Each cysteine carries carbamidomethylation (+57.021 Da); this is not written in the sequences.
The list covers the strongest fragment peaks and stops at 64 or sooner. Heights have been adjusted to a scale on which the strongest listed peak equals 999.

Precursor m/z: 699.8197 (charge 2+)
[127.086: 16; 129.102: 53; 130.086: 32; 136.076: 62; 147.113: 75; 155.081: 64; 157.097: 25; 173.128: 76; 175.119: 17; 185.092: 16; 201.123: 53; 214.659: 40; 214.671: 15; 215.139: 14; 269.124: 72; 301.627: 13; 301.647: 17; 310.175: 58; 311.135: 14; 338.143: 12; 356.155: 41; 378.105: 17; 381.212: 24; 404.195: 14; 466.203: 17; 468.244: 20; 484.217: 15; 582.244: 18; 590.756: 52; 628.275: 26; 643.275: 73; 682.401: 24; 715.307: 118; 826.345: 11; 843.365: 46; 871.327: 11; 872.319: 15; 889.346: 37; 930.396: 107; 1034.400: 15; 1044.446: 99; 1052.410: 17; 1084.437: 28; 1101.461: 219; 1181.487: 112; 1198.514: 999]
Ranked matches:
1) ISPGNSQSCSAYK 99%
Modifications: only the fixed ones | Precursor mass error: +0.2 ppm | Residues whose order the peaks leave open: none
Assigned peaks:
[127.086: 16 = internal PG-28; 129.102: 53 = y1-18; 130.086: 32 = y1-17; 136.076: 62 = imm Y; 147.113: 75 = y1; 155.081: 64 = internal PG; 157.097: 25 = internal SP-28; 173.128: 76 = a2; 175.119: 17 = unknown; 185.092: 16 = internal SP; 201.123: 53 = b2; 214.659: 40 = unknown; 214.671: 15 = unknown; 215.139: 14 = unknown; 269.124: 72 = internal PGN; 301.627: 13 = unknown; 301.647: 17 = unknown; 310.175: 58 = y2; 311.135: 14 = unknown; 338.143: 12 = unknown; 356.155: 41 = internal SPGN; 378.105: 17 = unknown; 381.212: 24 = y3; 404.195: 14 = unknown; 466.203: 17 = unknown; 468.244: 20 = y4; 484.217: 15 = internal PGNSQ; 582.244: 18 = unknown; 590.756: 52 = y11-18^2; 628.275: 26 = y5; 643.275: 73 = y12^2; 682.401: 24 = unknown; 715.307: 118 = y6; 826.345: 11 = y7-17; 843.365: 46 = y7; 871.327: 11 = unknown; 872.319: 15 = unknown; 889.346: 37 = unknown; 930.396: 107 = y8; 1034.400: 15 = unknown; 1044.446: 99 = y9; 1052.410: 17 = unknown; 1084.437: 28 = y10-17; 1101.461: 219 = y10; 1181.487: 112 = y11-17; 1198.514: 999 = y11]

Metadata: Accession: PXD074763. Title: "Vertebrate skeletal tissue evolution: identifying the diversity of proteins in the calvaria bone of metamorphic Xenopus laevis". Organism(s): Xenopus laevis. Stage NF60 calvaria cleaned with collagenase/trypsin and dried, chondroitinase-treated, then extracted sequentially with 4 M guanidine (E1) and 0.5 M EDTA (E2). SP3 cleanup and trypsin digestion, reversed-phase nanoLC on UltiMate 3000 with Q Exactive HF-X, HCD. Sample conditions: material: calvaria bone (frontoparietal); time: stage NF60 (metamorphic tadpole). enzyme=trypsin. Note that the instrument was Q Exactive HF-X. Fragments with a clear isotope pattern were recalculated as singly charged ions.